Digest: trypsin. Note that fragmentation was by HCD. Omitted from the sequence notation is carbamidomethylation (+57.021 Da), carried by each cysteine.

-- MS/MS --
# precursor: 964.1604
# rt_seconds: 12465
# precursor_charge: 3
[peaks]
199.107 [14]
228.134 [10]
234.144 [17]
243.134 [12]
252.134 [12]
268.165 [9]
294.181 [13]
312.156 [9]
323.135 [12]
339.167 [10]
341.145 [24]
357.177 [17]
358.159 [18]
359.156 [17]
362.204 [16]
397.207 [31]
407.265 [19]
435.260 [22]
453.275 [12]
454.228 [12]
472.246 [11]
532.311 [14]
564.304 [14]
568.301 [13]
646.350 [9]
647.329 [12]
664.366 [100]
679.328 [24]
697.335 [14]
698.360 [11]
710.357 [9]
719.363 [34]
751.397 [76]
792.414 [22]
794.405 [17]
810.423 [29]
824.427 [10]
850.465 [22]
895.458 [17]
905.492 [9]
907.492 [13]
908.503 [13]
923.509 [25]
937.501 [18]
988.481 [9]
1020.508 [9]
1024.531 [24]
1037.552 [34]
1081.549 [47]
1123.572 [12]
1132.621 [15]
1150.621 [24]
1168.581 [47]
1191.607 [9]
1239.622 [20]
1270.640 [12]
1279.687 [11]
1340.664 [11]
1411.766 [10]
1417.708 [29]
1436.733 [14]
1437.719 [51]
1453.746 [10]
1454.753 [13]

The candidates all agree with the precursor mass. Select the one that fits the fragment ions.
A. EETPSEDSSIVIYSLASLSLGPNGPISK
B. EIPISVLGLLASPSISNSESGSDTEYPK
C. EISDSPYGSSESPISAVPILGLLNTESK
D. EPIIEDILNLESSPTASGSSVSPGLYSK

D, which is EPIIEDILNLESSPTASGSSVSPGLYSK.

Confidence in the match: 99%
Assignments:
- y2+, 234.14
- y3+, 397.21
- y3++, 199.11
- y6+, 664.37
- y7+, 751.40
- y8+, 850.47
- y9+, 937.50
- y10+, 1024.53
- y11+, 1081.55
- y12+, 1168.58
- y13+, 1239.62
- y14+, 1340.66
- y15+, 1437.72
- y15++, 719.36
- b4+, 453.28
- b6+, 697.34
- b7+, 810.42
- b8+, 923.51
- b9+, 1037.55
- b10+, 1150.62
- b11+, 1279.69
- b13+, 1453.75
- y6-H2O+, 646.35
- y15-H2O++, 710.36
- b4-H2O+, 435.26
- b5-H2O+, 564.30
- b6-H2O+, 679.33
- b7-H2O+, 792.41
- b8-H2O+, 905.49
- b10-H2O+, 1132.62
- int(LN), 228.13
- int(IE), 243.13
- int(PGL), 268.17
- int(NLE-H2O), 339.17
- int(NLE), 357.18
- int(IED), 358.16
- b13+ 13C, 1454.75